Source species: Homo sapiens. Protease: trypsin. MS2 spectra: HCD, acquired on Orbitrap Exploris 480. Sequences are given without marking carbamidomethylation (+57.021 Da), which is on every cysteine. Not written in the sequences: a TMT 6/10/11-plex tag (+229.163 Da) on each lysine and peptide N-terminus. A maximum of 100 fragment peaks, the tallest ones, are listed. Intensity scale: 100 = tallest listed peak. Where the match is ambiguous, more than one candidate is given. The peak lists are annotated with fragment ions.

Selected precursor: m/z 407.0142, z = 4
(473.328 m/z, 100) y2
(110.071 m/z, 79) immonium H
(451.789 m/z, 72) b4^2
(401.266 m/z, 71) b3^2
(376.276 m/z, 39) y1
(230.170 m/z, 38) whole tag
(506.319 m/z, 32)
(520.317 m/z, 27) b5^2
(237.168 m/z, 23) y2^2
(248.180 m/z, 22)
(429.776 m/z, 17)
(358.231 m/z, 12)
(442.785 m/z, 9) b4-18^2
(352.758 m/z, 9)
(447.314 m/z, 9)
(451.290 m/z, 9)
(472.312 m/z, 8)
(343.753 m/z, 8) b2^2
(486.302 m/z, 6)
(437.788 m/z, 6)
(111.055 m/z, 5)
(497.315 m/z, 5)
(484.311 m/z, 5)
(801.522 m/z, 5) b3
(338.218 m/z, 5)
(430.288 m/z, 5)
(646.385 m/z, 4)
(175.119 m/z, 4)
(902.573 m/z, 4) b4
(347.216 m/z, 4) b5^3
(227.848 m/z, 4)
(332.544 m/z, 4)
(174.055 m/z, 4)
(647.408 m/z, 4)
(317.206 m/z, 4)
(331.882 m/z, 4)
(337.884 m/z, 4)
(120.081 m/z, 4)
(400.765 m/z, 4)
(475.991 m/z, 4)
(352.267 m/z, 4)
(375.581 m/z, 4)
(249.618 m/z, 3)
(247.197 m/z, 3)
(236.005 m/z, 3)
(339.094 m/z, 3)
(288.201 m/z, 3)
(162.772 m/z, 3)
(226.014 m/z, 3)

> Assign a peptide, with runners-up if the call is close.
VKN[Deamidated]THIPK
Estimated confidence: secure
Also possible: none close

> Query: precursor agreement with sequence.
The calculated m/z equals 407.0143; accordingly, the error equals -0.2 ppm.

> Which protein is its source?
Inactive serine protease 35 (PRSS35, Q8N3Z0), residues 254 to 261.

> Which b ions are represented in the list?
b2, b3, b4 and b5.

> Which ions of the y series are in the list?
y1 and y2.